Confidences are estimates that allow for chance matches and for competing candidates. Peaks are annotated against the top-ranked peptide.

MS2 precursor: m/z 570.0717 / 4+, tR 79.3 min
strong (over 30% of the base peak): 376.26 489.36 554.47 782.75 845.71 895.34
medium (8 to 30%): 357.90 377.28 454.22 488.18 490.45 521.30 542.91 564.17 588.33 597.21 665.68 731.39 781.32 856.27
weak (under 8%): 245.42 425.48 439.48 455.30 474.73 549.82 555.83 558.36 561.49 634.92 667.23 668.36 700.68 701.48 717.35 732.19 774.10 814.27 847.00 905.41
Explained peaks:
| m/z | ion |
|---|---|
| 376.26 | y1 +K[TMT6plex] |
| 489.36 | y2 +L |
| 588.33 | y3 +V |
| 717.35 | y4 +E |
| 665.68 | y9²⁺ |
| 782.75 | y11²⁺ +YA |
| 856.27 | y12²⁺ +M[Oxidation] |
| 454.22 | b2 +[TMT6plex]-SH |
| 357.90 | b4²⁺ +LM[Oxidation] |
| 474.73 | b6²⁺ +YA |
| 731.39 | b10²⁺ |
| 488.18 | b10³⁺ |
| 781.32 | b11²⁺ +V |
| 845.71 | b12²⁺ +E |
| 564.17 | b12³⁺ |
| 895.34 | b13²⁺ +V |
| 597.21 | b13³⁺ |
| 847.00 | y12-H2O²⁺ |
| 377.28 | y1 M+1 |
| 455.30 | b2 M+1 |
| 490.45 | y2 M+1 |
First choice: [TMT6plex]-SHLM[Oxidation]YAVREEVEVLK[TMT6plex]
Assignment confidence: high
Calculated mass: 2276.2604 Da
Precursor error: -1.2 ppm
Intensity explained: 76%
Bond coverage: 9 of 14
Neutral mass: 2276.258 Da
Residues whose order the peaks leave open: S1-H2, Y5-A6, V7-E10

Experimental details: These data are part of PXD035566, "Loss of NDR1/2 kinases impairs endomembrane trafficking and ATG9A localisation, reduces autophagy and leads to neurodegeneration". Sample: Mus musculus. Hippocampus lysis, trypsin digestion, TMT 10-plex labelling, pooling, C18 cleanup, sequential TiO2/Fe-NTA phosphoenrichment (flow-through for total proteome), high-pH reversed-phase fractionation; DDA on Orbitrap Eclipse with HCD MS2 or SPS MS3. The peptides result from digestion with trypsin. The measurements used Orbitrap Eclipse as the mass spectrometer and CID for fragmentation. Fragment tolerance: 0.5 m/z.